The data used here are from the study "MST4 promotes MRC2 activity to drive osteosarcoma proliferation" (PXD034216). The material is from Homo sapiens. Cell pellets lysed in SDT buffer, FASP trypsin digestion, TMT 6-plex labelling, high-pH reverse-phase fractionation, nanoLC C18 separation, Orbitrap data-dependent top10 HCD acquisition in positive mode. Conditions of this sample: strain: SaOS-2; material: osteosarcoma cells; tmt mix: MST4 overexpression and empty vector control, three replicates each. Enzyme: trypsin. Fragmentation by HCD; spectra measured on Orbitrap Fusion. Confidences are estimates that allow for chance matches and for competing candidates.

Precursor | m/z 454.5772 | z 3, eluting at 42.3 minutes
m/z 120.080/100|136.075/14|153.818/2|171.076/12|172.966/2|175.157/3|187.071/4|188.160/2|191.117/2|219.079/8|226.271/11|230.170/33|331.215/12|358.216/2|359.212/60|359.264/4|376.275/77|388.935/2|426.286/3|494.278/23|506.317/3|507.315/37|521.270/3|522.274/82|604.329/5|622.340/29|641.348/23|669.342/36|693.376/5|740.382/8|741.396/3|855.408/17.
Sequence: [TMT6plex]-EYFADMK[TMT6plex]
P(correct): 99%
PTMs: a TMT 6/10/11-plex tag on the N-terminus and a TMT 6/10/11-plex tag on K7
Monoisotopic mass: 1360.7103 Da
Error: -0.4 ppm
Backbone bonds with an ion: 6 of 6
Stretches of unproven order: none
Fragment annotation: immonium F (120.080), b2 (522.274), y1 (376.275), b1 (359.212), y2 (507.315), b3 (669.342), cleaved tag (230.170), y3 (622.340), a2 (494.278), a3 (641.348), b5 (855.408), immonium Y (136.075), a1 (331.215), b4 (740.382), y3-H2O (604.329), y4 (693.376), internal-AD (187.071)